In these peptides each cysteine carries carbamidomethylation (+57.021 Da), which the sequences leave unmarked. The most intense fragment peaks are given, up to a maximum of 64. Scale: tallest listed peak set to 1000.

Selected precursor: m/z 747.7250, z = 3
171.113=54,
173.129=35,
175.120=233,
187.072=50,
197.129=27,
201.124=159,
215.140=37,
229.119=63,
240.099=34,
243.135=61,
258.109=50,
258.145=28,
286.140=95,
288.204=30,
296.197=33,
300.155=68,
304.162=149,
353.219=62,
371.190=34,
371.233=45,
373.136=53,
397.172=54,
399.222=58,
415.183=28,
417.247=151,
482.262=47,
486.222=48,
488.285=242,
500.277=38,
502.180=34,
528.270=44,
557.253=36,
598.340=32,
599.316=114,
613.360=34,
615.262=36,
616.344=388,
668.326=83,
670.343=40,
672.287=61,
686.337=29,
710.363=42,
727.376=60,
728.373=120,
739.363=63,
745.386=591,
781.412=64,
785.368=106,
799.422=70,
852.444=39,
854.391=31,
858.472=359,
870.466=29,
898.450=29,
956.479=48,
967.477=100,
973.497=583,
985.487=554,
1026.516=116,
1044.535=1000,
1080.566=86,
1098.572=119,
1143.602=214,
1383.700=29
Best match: LSIGLEDAADLVADLEQALER
Probability correct: 98%
Precursor mass error: -0.2 ppm | Matched intensity: 86% | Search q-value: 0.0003 | Protein match: Cystathionine gamma-synthase (metB3, A0ABY3ZDI7) | Residues: 378-398 | Stretches of unproven order: L1-S2, I3-G4, L5-E6, D7-A8
Peak assignments: 171.113 = int IG; 173.129 = a2; 175.120 = y1; 187.072 = int DA; 201.124 = b2; 215.140 = int LE-CO; 229.119 = int DL; 240.099 = int EQ-H2O; 243.135 = int LE; 258.109 = int EQ; 258.145 = int SIG; 286.140 = int VAD; 296.197 = b3-H2O; 300.155 = int GLE; 304.162 = y2; 353.219 = b4-H2O; 371.233 = b4; 373.136 = int DAAD; 415.183 = int GLED; 417.247 = y3; 486.222 = int DLEQ; 488.285 = y4; 599.316 = y5-NH3; 613.360 = b6; 616.344 = y5; 727.376 = y6-H2O; 745.386 = y6; 781.412 = b8-H2O; 799.422 = b8; 852.444 = b9-H2O; 858.472 = y7; 870.466 = b9; 956.479 = y8-NH3; 967.477 = b10-H2O; 973.497 = y8; 985.487 = b10; 1026.516 = y9-H2O; 1044.535 = y9; 1080.566 = b11-H2O; 1098.572 = b11; 1143.602 = y10; 1383.700 = b14

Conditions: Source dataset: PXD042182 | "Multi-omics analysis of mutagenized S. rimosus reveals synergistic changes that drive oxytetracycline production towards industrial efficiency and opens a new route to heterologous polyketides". Origin (species): Streptomyces rimosus subsp. rimosus. The sample: material: cells. Digestion protease: trypsin. Tandem mass spectra were obtained on Q Exactive HF. Note that fragments of known charge are reported as if singly charged.